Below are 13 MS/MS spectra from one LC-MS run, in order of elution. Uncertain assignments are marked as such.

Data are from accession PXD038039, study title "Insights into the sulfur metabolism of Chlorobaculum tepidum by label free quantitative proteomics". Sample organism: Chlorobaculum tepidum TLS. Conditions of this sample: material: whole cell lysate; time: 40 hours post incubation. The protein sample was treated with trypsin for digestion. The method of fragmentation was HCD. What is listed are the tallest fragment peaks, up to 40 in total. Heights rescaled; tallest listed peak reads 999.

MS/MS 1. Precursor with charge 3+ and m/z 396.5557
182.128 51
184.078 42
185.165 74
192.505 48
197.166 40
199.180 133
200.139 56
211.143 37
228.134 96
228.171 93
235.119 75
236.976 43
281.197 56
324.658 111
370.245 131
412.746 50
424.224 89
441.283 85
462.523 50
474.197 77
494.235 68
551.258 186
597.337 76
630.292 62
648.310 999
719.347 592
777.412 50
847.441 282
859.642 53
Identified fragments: y4 = 494.235 | y5 = 551.258 | y6 = 648.310 | y6^2 = 324.658 | y7 = 719.347 | y8 = 847.441 | y8^2 = 424.224 | int KA = 200.139 | int VK = 228.171 | int AAVK = 370.245 | int PGFGD = 474.197
Top hit: VAAVKAPGFGDR
Conf.: 90%
Error: -0.5 ppm

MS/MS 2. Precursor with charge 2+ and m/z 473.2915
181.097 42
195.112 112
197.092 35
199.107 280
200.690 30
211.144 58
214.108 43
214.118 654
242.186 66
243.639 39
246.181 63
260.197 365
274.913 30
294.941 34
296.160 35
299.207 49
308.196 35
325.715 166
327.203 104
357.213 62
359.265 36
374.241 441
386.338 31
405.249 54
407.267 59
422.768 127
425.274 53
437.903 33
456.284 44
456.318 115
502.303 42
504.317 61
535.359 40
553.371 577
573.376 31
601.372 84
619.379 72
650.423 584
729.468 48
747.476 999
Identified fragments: y2 = 246.181 | y3 = 359.265 | y4 = 456.318 | y5 = 553.371 | y6 = 650.423 | y6^2 = 325.715 | y7 = 747.476 | y7^2 = 374.241 | y8^2 = 422.768 | b2 = 199.107 | b3 = 296.160 | b2-H2O = 181.097 | int PP = 195.112 | int PL = 211.144 | int PPL = 308.196 | int PPPL = 405.249 | int PPLV = 407.267 | int PPPPL = 502.303 | int PPPLV = 504.317 | int PPPPLV = 601.372
Top hit: TPPPPPLVK
Conf.: 99%
Error: -1.1 ppm

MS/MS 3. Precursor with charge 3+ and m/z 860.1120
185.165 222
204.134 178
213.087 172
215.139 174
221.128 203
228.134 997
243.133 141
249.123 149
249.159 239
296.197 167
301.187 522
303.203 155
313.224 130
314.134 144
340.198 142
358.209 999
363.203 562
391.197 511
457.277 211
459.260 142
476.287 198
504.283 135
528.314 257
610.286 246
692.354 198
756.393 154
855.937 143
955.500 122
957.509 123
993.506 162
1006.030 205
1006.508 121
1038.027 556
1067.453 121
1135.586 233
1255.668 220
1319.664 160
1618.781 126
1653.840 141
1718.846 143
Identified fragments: y2 = 204.134 | y3 = 301.187 | y4 = 358.209 | y5 = 457.277 | y6 = 528.314 | y13 = 1319.664 | y20^2 = 1038.027 | b3 = 228.134 | b4 = 391.197 | b5 = 504.283 | y4-H2O = 340.198 | y13-CH4SO = 1255.668 | y20-CH4SO^2 = 1006.030 | a4 = 363.203 | a5 = 476.287 | int PD = 213.087 | int PDT = 314.134
Top hit: GGLYIPDTGKEKPM[Oxidation]YGEVVAVGPGK
Conf.: 90%
Error: -0.3 ppm

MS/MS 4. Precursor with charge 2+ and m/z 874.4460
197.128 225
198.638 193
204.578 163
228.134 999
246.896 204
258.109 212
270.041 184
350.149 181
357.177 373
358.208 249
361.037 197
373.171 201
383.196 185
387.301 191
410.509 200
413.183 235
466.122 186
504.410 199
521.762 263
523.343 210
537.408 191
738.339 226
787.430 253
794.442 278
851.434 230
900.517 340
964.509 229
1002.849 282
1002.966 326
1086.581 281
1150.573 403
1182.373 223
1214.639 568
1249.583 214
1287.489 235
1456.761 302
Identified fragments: y6 = 738.339 | y7 = 851.434 | y8 = 964.509 | y10 = 1150.573 | b2 = 228.134 | b3 = 357.177 | y7-CH4SO = 787.430 | y8-CH4SO = 900.517 | y10-CH4SO = 1086.581 | y12-CH4SO = 1214.639 | y14-CH4SO = 1456.761 | int AGE = 258.109
Top hit: VQELGAGEILLTSM[Oxidation]DR
Conf.: 90%
Error: -2.7 ppm

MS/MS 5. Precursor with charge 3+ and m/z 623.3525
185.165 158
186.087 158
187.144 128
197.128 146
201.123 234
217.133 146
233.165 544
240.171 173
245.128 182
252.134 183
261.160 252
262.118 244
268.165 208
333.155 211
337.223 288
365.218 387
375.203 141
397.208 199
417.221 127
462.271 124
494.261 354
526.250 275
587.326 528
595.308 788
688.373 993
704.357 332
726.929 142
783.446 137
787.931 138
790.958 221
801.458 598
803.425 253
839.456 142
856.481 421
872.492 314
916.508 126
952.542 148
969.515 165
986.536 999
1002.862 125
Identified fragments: y6 = 704.357 | y7 = 803.425 | y8 = 916.508 | y13^2 = 726.929 | y14^2 = 790.958 | y15^2 = 856.481 | b8 = 839.456 | b9 = 952.542
Top hit: GVMQGRPIILVDDSIVR
Conf.: 90%
Error: +0.4 ppm

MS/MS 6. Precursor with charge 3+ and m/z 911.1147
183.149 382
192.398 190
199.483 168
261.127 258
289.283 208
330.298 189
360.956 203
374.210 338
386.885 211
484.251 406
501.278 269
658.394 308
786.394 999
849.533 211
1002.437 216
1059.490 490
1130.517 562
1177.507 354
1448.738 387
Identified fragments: y4 = 501.278 | y7 = 786.394 | y10 = 1059.490 | y11 = 1130.517 | b12 = 1177.507 | y4-NH3 = 484.251
Top hit: NMITGAAQM[Oxidation]DGAILVVAGTDGPMPQTR
Conf.: 30%
Competing matches: NM[Oxidation]ITGAAQMDGAILVVAGTDGPMPQTR, probability 30%; something else, probability 40%
Localization is not certain.

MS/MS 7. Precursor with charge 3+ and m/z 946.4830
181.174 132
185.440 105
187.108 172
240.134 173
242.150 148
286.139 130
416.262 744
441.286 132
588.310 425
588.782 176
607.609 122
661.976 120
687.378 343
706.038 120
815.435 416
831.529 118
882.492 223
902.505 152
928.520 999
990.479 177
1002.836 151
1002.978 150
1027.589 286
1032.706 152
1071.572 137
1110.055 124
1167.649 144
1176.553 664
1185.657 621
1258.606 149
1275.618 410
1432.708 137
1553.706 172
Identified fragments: y4 = 416.262 | y6 = 588.310 | y7 = 687.378 | y8 = 815.435 | y9 = 928.520 | y10 = 1027.589 | y12 = 1185.657 | b4 = 441.286 | b9 = 990.479 | b11 = 1176.553 | b11^2 = 588.782 | b12 = 1275.618 | b14 = 1553.706 | y12-H2O = 1167.649 | b2-NH3 = 240.134 | int QL = 242.150 | int ADV = 286.139
Top hit: KQLAGFESEADVYDVGTVLQVGDGIAR
Conf.: 90%
Error: +1.0 ppm

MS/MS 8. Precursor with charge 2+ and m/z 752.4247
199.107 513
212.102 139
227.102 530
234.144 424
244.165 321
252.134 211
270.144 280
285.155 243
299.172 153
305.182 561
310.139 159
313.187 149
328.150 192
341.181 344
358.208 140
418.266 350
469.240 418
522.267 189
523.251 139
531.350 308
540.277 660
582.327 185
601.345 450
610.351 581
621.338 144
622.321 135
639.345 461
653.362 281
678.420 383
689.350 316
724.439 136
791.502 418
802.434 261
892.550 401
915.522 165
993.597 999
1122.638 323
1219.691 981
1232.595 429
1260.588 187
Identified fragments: y2 = 234.144 | y3 = 305.182 | y4 = 418.266 | y5 = 531.350 | y6 = 678.420 | y7 = 791.502 | y8 = 892.550 | y9 = 993.597 | y10 = 1122.638 | y11 = 1219.691 | y11^2 = 610.351 | b3 = 285.155 | y11-H2O^2 = 601.345 | int PE-CO = 199.107 | int NP = 212.102 | int PE = 227.102 | int PET-H2O = 310.139 | int PET = 328.150 | int PETTLF = 689.350
Top hit: GLNPETTLFIIASK
Conf.: 99%
Error: +0.3 ppm

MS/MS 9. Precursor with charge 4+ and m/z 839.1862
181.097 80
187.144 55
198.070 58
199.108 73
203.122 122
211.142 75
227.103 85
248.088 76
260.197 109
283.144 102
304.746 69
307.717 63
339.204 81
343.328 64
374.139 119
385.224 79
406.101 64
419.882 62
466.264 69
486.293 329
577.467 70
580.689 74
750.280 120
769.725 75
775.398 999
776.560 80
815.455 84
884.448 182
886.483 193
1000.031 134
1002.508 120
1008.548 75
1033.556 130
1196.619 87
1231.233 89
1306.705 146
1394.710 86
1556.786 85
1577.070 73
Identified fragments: y2 = 248.088 | y31^2 = 1556.786 | b10 = 1008.548 | b12 = 1196.619 | b19^2 = 884.448
Top hit: AGLSDKVTHVSTGGGASLEFLEGKELPGIAALND
Conf.: 60%
Competing matches: something else, probability 40%

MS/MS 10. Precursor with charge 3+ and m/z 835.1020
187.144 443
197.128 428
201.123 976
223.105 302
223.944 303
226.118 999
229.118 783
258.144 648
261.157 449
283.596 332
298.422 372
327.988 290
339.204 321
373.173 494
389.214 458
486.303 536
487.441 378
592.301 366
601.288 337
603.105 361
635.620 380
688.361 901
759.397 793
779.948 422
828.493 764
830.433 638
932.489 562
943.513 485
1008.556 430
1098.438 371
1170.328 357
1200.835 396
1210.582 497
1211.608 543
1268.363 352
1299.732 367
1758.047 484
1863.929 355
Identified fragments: y3 = 261.157 | y5 = 389.214 | y8 = 688.361 | y9 = 759.397 | y10 = 830.433 | y11 = 943.513 | y14 = 1299.732 | y20^2 = 1008.556 | b2 = 229.118 | b6 = 601.288 | a2 = 201.123 | int SGI = 258.144 | int DSGI = 373.173
Top hit: VEDSGIVFIDEIDKIAAPTTGAGGK
Conf.: 90%
Error: -0.5 ppm

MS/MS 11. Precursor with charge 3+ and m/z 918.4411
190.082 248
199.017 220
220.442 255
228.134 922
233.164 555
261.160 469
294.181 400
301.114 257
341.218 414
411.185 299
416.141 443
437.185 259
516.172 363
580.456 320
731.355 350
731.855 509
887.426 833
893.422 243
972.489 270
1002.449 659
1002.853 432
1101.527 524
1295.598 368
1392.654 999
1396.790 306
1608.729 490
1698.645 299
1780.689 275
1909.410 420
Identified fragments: y7 = 887.426 | y8 = 1002.449 | y9 = 1101.527 | y11 = 1295.598 | y12 = 1392.654 | y14 = 1608.729 | b3 = 301.114 | b4 = 416.141 | int ILN = 341.218
Top hit: DGQDYILNLIDTPGHVDFSYEVSR
Conf.: 90%
Error: +1.2 ppm

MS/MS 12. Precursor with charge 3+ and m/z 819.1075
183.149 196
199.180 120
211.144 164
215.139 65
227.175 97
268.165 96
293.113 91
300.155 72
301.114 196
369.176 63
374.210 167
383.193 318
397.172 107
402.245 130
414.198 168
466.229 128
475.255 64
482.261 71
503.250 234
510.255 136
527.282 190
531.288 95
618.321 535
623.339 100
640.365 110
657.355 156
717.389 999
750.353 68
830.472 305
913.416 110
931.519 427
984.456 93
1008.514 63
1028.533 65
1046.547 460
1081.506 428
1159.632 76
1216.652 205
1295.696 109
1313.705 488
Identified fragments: y3 = 402.245 | y4 = 531.288 | y5 = 618.321 | y6 = 717.389 | y7 = 830.472 | y8 = 931.519 | y9 = 1046.547 | y10 = 1159.632 | y11 = 1216.652 | y12 = 1313.705 | y12^2 = 657.355 | b2 = 227.175 | b5 = 527.282 | b6 = 640.365 | y9-H2O = 1028.533 | y12-H2O = 1295.696 | b5-NH3 = 510.255 | b6-NH3 = 623.339 | a2 = 199.180 | int IP-CO = 183.149 | int IP = 211.144 | int TI = 215.139 | int PGL = 268.165 | int YE = 293.113 | int GEI = 300.155 | int NGE = 301.114 | int PIY = 374.210 | int PGLD = 383.193 | int LNGE = 414.198 | int PIYE = 503.250
Top hit: LLNGEIPIYEPGLDTIVSENLR
Conf.: 99%
Error: +0.0 ppm

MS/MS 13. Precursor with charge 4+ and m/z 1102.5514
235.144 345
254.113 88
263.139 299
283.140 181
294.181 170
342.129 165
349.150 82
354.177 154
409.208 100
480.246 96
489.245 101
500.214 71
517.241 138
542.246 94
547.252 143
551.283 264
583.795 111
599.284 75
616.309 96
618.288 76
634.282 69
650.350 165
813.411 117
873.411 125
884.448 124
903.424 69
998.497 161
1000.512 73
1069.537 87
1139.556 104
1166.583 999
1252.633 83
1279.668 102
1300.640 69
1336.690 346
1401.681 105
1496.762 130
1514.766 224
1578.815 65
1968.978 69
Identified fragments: y2 = 294.181 | y3 = 409.208 | y4 = 480.246 | y5 = 551.283 | y6 = 650.350 | y7 = 813.411 | y8 = 884.448 | y9 = 998.497 | y10 = 1069.537 | y11 = 1166.583 | y11^2 = 583.795 | y12 = 1279.668 | y13 = 1336.690 | y15 = 1578.815 | b2 = 263.139 | b8 = 1000.512 | b10 = 1300.640 | b11 = 1401.681 | b12 = 1514.766 | b16 = 1968.978 | b12-H2O = 1496.762 | a2 = 235.144 | int PAN = 283.140 | int PDE = 342.129 | int GYQ = 349.150 | int PANA = 354.177 | int PANAY = 517.241 | int PDEIS = 542.246 | int PSSFQ = 547.252 | int PANAYV = 616.309 | int PSSFQA = 618.288
Top hit: VYLGYQYLYHTLPDEISPSSFQAGVEIGLPANAYVAADFK
Conf.: 90%
Error: -0.5 ppm